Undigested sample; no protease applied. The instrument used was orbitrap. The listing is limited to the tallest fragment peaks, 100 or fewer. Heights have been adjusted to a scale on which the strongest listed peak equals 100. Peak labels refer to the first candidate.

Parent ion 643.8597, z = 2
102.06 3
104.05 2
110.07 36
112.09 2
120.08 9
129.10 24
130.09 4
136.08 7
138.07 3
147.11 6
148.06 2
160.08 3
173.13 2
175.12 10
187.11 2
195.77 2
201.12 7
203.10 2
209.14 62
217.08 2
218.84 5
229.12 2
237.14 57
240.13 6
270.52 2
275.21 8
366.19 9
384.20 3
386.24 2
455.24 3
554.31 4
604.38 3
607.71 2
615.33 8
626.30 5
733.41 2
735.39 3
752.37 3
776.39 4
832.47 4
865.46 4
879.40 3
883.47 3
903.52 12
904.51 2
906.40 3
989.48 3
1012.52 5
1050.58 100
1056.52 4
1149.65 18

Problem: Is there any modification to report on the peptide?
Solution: Modifications to report: none.

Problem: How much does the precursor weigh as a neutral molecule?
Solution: 1285.705 Da, i.e. (m/z − 1.00728) × 2.

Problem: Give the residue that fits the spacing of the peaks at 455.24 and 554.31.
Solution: The two peaks differ by 99.07; this matches valine (V), residue mass 99.07.

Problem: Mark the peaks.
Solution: y1 +K = 147.11, y2 +K = 275.21, y6 = 733.41, y7 +V = 832.47, y8 +A = 903.52, y9 +F = 1050.58, y10 +V = 1149.65, b2 +HV = 237.14, b3 +F = 384.20, b4 +A = 455.24, b5 +V = 554.31, b8 +ESI = 883.47, b9 +E = 1012.52, y1-18 = 129.10, y1-17 = 130.09, y3-18 = 386.24, b3-18 = 366.19, b7-18 = 752.37, b8-18 = 865.46, a2 = 209.14, internal SI-28 = 173.13, internal SI = 201.12, internal ES = 217.08, internal VE = 229.12, immonium E = 102.06, immonium H = 110.07, immonium F = 120.08

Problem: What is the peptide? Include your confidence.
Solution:
  HVFAVESIEKK, 0.99

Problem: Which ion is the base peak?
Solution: The peak at m/z 1050.58 is the ion y9, which here means the last 9 residues (FAVESIEKK), charge 1+.